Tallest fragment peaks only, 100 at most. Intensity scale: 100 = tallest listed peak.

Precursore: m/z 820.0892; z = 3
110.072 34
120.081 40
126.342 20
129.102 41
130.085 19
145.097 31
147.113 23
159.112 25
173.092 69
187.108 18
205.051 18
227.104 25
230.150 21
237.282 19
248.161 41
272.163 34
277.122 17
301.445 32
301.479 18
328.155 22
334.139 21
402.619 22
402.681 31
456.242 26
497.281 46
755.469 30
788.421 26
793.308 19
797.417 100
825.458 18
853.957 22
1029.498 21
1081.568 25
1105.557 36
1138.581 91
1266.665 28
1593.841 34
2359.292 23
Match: TAVFGFEIPETKGPDSTALPQPR
P(correct): 0.90
Other candidates: none
Chemical formula: C111H172N28O35
Calculated monoisotopic mass: 2457.2540 Da
Error: -3.3 ppm
Intensity explained: 54%
Cleavages seen: 8 of 22
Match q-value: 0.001
Observed mass: 2457.246 Da
Order not shown by the fragments: T1-A2, F4-E7, P9-T11, P14-L19, P20-R23
Assigned peaks:
120.08,imm(F)
145.10,a2
173.09,b2
227.10,int PE
230.15,int TK
272.16,b3
334.14,int GFE
456.24,int PETK
497.28,y4
788.42,y15-H2O^2
797.42,y15^2
853.96,y16^2
1081.57,y10
1138.58,y11
1266.67,y12
1593.84,y15

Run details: The sample derives from Sus scrofa domesticus. The digest was prepared with trypsin. MS2 spectra: HCD, acquired on Q Exactive HF.